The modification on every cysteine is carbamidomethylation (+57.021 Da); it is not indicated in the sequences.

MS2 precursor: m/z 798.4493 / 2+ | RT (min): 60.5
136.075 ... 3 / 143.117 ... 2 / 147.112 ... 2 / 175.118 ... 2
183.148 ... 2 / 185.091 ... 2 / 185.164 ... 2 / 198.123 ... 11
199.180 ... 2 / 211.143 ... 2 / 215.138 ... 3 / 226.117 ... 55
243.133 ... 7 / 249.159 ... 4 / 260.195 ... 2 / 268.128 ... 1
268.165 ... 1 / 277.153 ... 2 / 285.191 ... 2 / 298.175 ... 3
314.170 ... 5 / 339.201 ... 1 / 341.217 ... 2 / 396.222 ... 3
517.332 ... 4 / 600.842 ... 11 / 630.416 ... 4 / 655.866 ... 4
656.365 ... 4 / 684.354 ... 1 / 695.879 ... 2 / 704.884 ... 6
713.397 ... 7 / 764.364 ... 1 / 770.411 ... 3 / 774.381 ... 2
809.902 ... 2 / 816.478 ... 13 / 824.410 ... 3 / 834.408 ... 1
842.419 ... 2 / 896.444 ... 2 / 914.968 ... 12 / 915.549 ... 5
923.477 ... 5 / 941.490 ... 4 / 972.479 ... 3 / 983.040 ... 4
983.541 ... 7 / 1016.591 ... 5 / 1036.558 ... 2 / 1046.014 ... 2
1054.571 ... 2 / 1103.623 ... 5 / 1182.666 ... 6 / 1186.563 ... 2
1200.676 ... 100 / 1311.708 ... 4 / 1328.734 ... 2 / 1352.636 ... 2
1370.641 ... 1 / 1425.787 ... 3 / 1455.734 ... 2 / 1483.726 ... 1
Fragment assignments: 143.117 (a2); 147.112 (y1); 183.148 (int(LP-CO)); 185.091 (int(PS)); 198.123 (int(PQ-CO)); 211.143 (int(LP)); 215.138 (int(EL-CO)); 226.117 (int(PQ)); 243.133 (int(EL)); 260.195 (y2); 268.165 (b3); 339.201 (int(LPQ)); 396.222 (b4); 517.332 (y5); 600.842 (y12(2+)); 630.416 (y6); 655.866 (y13-H2O(2+)); 656.365 (y13-H2O(2+) 13C); 704.884 (y14-NH3(2+)); 713.397 (y14(2+)); 816.478 (y8); 915.549 (y9); 1016.591 (y10); 1103.623 (y11); 1182.666 (y12-H2O); 1200.676 (y12); 1311.708 (y13-NH3); 1328.734 (y13); 1425.787 (y14)
Matches:
1. GLPQPSTVGELGTVLK	high
Calculated monoisotopic mass: 1594.8930 Da; Precursor mass error: -5.6 ppm; Share of listed intensity explained: 75%; Cleavages seen: 11 of 15; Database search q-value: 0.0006; From protein: Myeloperoxidase (Mpo, P11247); Residues: 581-596; Protein's organism: Mus musculus

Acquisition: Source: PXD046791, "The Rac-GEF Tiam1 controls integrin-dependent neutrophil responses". Sampled organism(s): Mus musculus. The sample: material: neutrophils; treatment: fMLP; bait GST-Rac1-G15A; extract: GST-Rac1-G15A pull-down, high-pH reversed-phase fractions. Proteins were subjected to digestion with trypsin. The fragmentation method was HCD, and the measurements were made on Orbitrap Fusion Lumos.